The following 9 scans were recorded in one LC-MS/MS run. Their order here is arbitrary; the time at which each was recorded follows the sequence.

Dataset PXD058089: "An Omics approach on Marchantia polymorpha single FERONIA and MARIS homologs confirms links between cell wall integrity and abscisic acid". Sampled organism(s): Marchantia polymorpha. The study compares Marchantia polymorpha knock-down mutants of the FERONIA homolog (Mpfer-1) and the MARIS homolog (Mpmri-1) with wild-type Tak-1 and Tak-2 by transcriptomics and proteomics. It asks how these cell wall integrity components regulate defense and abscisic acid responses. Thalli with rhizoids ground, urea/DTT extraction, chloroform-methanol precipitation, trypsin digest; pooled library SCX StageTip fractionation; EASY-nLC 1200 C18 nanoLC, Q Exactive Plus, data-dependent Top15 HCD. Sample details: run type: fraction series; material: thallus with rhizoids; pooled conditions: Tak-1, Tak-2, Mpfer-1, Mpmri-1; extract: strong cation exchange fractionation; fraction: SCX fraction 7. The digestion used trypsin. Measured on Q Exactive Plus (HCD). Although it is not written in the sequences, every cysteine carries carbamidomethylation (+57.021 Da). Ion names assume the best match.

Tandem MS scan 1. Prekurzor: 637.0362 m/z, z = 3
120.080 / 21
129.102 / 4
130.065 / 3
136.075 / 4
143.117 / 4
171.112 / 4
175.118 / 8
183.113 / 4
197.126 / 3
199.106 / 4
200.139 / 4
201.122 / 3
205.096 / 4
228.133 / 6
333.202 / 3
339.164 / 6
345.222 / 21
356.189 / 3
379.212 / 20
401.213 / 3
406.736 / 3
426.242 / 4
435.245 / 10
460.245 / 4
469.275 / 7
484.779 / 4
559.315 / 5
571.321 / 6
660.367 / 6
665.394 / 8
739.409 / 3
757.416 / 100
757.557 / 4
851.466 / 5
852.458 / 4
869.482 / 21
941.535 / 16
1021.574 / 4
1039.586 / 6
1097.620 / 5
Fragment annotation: 120.08: imm F | 143.12: int(VA-CO) | 171.11: int(VA) | 175.12: y1 | 183.11: int(TV-H2O) | 197.13: int(PV) | 199.11: int(PT) | 200.14: a2 | 201.12: int(TV) | 205.10: int(FG) | 228.13: b2 | 339.16: b4-NH3 | 345.22: y3 | 356.19: b4 | 379.21: y7++ | 401.21: int(PVFG) | 460.25: y4 | 469.28: b5 | 559.32: y5 | 571.32: int(PVFGVA) | 660.37: y6 | 665.39: b7 | 739.41: y7-H2O | 757.42: y7 | 851.47: b9-H2O | 852.46: b9-NH3 | 869.48: b9 | 941.54: y9 | 1021.57: b11-H2O | 1039.59: b11 | 1097.62: y11
Best candidate: QVGALPVFGVAIPTVDGIR
Chance of being right: 99%
RT (min): 95.5

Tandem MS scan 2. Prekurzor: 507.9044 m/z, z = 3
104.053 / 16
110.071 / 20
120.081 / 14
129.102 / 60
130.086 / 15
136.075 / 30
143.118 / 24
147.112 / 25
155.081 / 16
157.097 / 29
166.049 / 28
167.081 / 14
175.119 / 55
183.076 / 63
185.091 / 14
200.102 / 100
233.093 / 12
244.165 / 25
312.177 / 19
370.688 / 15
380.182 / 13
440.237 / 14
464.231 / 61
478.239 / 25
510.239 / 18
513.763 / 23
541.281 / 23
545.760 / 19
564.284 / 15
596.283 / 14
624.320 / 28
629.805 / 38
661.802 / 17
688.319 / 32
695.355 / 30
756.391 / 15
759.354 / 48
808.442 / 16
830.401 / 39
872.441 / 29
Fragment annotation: 104.05: imm M | 110.07: imm H | 175.12: y1 | 183.08: b2-NH3 | 200.10: b2 | 233.09: int(MT) | 312.18: y2 | 380.18: y6++ | 440.24: y3 | 478.24: y8-CH4SO++ | 510.24: y8++ | 513.76: y9-CH4SO++ | 541.28: y4 | 545.76: y9++ | 564.28: y10-CH4SO++ | 596.28: y10++ | 624.32: y5-CH4SO | 629.81: y11-CH4SO++ | 661.80: y11++ | 688.32: y5 | 695.36: y6-CH4SO | 759.35: y6 | 808.44: y7-CH4SO | 872.44: y7
Best candidate: AQMTAM(+15.99)LAM(+15.99)TQHR
Chance of being right: 99%
RT (min): 32.4

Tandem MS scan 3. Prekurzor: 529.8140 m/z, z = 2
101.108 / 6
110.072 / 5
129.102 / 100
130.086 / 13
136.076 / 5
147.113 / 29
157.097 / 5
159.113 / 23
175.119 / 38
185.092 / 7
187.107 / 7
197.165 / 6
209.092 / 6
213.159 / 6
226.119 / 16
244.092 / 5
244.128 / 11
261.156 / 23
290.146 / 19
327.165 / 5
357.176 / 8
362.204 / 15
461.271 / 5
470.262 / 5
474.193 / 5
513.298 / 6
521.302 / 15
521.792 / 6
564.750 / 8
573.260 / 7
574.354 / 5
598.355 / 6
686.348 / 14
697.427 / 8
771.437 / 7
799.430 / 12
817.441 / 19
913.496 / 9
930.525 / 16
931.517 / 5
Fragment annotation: 101.11: a1 | 129.10: y1-H2O | 130.09: y1-NH3 | 147.11: y1 | 244.13: y2-NH3 | 261.16: y2 | 357.18: int(LNE) | 362.20: y3 | 461.27: y4 | 470.26: int(LNEL) | 521.30: precursor-NH3++ | 574.35: y5 | 598.36: b5 | 697.43: b6 | 799.43: y7-H2O | 817.44: y7 | 913.50: y8-NH3 | 930.53: y8
Best candidate: KLNELVTNK
Chance of being right: 99%
RT (min): 24.7

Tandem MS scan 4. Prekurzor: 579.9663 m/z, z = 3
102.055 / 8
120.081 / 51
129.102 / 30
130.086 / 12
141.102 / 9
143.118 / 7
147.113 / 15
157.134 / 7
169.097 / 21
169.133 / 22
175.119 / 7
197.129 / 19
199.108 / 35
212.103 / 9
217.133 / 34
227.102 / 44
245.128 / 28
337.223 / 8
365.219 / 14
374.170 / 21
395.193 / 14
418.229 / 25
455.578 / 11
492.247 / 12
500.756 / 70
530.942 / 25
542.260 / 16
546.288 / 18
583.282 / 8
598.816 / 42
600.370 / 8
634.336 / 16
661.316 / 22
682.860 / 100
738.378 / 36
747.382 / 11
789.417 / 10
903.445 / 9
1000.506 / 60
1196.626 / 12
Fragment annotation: 102.06: imm E | 120.08: imm F | 129.10: y1-H2O | 130.09: y1-NH3 | 141.10: int(PA-CO) | 147.11: y1 | 169.10: int(PA) | 169.13: int(PV-CO) | 197.13: int(PV) | 199.11: int(PE-CO) | 212.10: int(PN) | 217.13: a2 | 227.10: int(PE) | 245.13: b2 | 365.22: int(PAPV) | 374.17: b3 | 395.19: int(PEPA) | 418.23: y4 | 455.58: y14+++ | 492.25: y10-NH3++ | 500.76: y10++ | 530.94: y16+++ | 542.26: b5 | 546.29: y6 | 583.28: int(PNKDGA) | 598.82: y12++ | 634.34: y13++ | 661.32: y7 | 682.86: y14++ | 738.38: b7 | 747.38: y15++ | 789.42: y8 | 903.45: y9 | 1000.51: y10 | 1196.63: y12
Best candidate: FPEPAPVPNKDGAPSSK
Chance of being right: 99%
RT (min): 45.8

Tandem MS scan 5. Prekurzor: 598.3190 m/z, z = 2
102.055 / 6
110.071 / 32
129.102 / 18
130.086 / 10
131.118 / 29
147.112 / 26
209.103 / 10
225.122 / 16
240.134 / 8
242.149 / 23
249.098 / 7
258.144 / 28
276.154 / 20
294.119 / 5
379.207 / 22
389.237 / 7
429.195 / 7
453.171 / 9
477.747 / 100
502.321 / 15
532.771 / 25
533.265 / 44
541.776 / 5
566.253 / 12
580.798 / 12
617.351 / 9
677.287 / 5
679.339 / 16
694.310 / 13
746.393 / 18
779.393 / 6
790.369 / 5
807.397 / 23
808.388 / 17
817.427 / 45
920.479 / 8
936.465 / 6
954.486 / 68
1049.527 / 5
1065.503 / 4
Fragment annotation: 102.06: imm E | 110.07: imm H | 129.10: y1-H2O | 130.09: y1-NH3 | 147.11: y1 | 209.10: int(HA) | 225.12: b2-NH3 | 242.15: b2 | 258.14: y2-H2O | 276.15: y2 | 379.21: b3 | 389.24: y3 | 429.20: int(AEDL) | 453.17: int(HAED) | 477.75: y8++ | 502.32: y4 | 532.77: y9-H2O++ | 533.27: y9-NH3++ | 541.78: y9++ | 617.35: y5 | 677.29: b6-NH3 | 694.31: b6 | 746.39: y6 | 790.37: b7-NH3 | 807.40: b7 | 817.43: y7 | 920.48: b8 | 954.49: y8 | 1049.53: b9
Best candidate: IQHAEDLIEK
Chance of being right: 99%
RT (min): 37.2

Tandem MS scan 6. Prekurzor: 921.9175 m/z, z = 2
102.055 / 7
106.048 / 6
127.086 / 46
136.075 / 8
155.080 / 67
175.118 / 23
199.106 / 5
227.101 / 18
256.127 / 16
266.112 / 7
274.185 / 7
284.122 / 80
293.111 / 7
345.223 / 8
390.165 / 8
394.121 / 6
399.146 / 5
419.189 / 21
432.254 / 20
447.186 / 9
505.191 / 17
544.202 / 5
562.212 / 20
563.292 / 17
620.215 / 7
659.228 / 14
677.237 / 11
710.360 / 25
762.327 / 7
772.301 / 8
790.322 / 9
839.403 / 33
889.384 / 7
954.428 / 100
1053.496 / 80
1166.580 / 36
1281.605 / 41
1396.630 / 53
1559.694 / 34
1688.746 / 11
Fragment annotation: 102.06: imm E | 127.09: a2 | 136.08: imm Y | 155.08: b2 | 175.12: y1 | 199.11: int(PE-CO) | 227.10: int(PE) | 256.13: a3 | 266.11: b3-H2O | 274.19: y2 | 284.12: b3 | 293.11: int(EY) | 345.22: y3 | 390.17: int(PEY) | 394.12: int(YDD) | 419.19: a4 | 432.25: y4 | 447.19: b4 | 505.19: int(PEYD) | 544.20: b5-H2O | 562.21: b5 | 563.29: y5 | 620.22: int(PEYDD) | 659.23: b6-H2O | 677.24: b6 | 710.36: y6 | 762.33: a7 | 790.32: b7 | 839.40: y7 | 889.38: b8 | 954.43: y8 | 1053.50: y9 | 1166.58: y10 | 1281.61: y11 | 1396.63: y12 | 1559.69: y13 | 1688.75: y14
Best candidate: GPEYDDLVDEFMSAVR
Chance of being right: 99%
RT (min): 97.7

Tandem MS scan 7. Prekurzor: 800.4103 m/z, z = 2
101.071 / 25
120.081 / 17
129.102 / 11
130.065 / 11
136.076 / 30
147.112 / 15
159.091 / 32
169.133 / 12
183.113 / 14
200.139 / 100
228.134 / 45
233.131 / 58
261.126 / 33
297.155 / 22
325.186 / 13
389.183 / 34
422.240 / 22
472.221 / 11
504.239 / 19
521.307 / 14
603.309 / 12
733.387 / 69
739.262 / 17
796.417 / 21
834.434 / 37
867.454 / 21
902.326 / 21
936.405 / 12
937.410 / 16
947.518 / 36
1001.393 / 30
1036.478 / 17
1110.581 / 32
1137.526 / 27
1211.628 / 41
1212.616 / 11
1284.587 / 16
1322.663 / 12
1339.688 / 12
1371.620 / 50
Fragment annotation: 101.07: imm Q | 120.08: imm F | 129.10: y1-H2O | 136.08: imm Y | 147.11: y1 | 233.13: a2 | 261.13: b2 | 325.19: b3-CH4SO | 389.18: b3 | 422.24: y3 | 472.22: b4-H2O | 521.31: y4 | 733.39: y6 | 834.43: y7 | 947.52: y8 | 1110.58: y9 | 1211.63: y10 | 1322.66: y11-NH3 | 1339.69: y11
Best candidate: M(+15.99)LQTYLTPDVFQK
Chance of being right: 99%
RT (min): 81.4

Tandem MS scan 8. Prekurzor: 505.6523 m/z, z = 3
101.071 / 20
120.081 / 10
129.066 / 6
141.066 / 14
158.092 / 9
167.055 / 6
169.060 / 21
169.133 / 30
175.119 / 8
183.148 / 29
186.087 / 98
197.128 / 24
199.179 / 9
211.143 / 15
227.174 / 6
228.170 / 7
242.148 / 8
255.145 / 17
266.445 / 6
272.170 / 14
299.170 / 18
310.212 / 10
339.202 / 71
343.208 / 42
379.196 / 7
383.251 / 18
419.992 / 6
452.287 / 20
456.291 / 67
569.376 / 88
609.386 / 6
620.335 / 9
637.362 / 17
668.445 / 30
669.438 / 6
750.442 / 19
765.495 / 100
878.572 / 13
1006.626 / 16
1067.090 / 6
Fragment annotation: 101.07: imm Q | 158.09: a2 | 169.06: b2-NH3 | 169.13: int(PV-CO) | 175.12: y1 | 183.15: int(LP-CO) | 186.09: b2 | 197.13: int(PV) | 199.18: int(LI-CO) | 211.14: int(LP) | 227.17: int(LI) | 242.15: int(LQ) | 255.15: y2-NH3 | 272.17: y2 | 299.17: b3 | 310.21: int(LPV) | 339.20: int(PLQ) | 343.21: y3 | 379.20: b4-NH3 | 383.25: y7++ | 452.29: int(LPLQ) | 456.29: y4 | 569.38: y5 | 620.34: b6-NH3 | 637.36: b6 | 668.45: y6 | 750.44: b7 | 765.50: y7 | 878.57: y8 | 1006.63: y9
Best candidate: ANLPLQLPVLIAPR
Chance of being right: 99%
RT (min): 93.5

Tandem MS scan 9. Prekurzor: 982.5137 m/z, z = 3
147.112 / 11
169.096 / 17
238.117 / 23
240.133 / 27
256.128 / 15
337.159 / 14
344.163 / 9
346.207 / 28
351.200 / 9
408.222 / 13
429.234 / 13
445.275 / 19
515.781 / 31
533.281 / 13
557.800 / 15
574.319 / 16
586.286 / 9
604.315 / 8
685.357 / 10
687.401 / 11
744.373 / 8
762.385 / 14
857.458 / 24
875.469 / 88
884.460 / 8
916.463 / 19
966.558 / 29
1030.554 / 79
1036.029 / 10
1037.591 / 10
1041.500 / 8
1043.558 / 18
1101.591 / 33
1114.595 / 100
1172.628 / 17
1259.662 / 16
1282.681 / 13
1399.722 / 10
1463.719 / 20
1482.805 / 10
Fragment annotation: 147.11: y1 | 169.10: int(AP) | 238.12: int(PAS-H2O) | 240.13: int(PAA) | 256.13: int(PAS) | 337.16: b4 | 344.16: int(PM(+15.99)V) | 346.21: y3 | 408.22: int(PAAPA) | 429.23: b10-H2O++ | 445.28: y4 | 515.78: y9++ | 533.28: b6 | 557.80: b13++ | 574.32: y5 | 586.29: int(PM(+15.99)VLE) | 604.32: b7 | 685.36: b16++ | 687.40: y6 | 744.37: b9-H2O | 762.39: b9 | 857.46: b10-H2O | 875.47: b10 | 884.46: y18-CH4SO++ | 916.46: y18++ | 966.56: y9-CH4SO | 1030.55: y9 | 1036.03: y21++ | 1037.59: y10-CH4SO | 1043.56: b12 | 1101.59: y10 | 1114.60: b13 | 1172.63: y11 | 1259.66: y12 | 1282.68: b15 | 1399.72: y14-CH4SO | 1463.72: y14 | 1482.81: b17
Best candidate: HAGAPVAGTIPAAPASLGM(+15.99)SAAPM(+15.99)VLEVAQK
Chance of being right: 99%
RT (min): 81.2